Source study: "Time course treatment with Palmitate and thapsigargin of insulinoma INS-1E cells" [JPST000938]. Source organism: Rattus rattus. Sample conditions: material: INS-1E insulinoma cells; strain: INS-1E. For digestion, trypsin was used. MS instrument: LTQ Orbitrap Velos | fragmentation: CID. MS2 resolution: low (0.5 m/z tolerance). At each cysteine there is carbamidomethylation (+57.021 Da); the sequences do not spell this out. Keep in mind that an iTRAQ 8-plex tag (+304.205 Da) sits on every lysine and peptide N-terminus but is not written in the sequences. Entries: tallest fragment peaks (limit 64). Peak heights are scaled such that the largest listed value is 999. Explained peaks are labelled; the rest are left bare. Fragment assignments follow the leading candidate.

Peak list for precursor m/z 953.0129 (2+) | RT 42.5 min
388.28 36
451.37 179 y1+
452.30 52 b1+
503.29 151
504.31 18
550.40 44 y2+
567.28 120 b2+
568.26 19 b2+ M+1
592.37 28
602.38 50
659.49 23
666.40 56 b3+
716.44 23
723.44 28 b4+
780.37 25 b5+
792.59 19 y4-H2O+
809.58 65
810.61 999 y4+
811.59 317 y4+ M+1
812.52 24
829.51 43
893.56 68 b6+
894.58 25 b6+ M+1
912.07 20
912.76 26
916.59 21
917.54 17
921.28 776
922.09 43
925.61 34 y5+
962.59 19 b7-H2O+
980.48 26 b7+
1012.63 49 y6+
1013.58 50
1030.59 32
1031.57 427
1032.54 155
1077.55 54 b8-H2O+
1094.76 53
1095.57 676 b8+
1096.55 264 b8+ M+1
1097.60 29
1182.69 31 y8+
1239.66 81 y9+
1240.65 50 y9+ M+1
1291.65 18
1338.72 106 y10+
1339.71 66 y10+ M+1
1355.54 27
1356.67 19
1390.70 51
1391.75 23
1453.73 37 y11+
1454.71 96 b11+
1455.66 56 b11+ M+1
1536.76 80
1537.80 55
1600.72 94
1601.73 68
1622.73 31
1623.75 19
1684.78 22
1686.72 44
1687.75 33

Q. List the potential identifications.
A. M(ox)DVGGLSDPYVK, probability 99%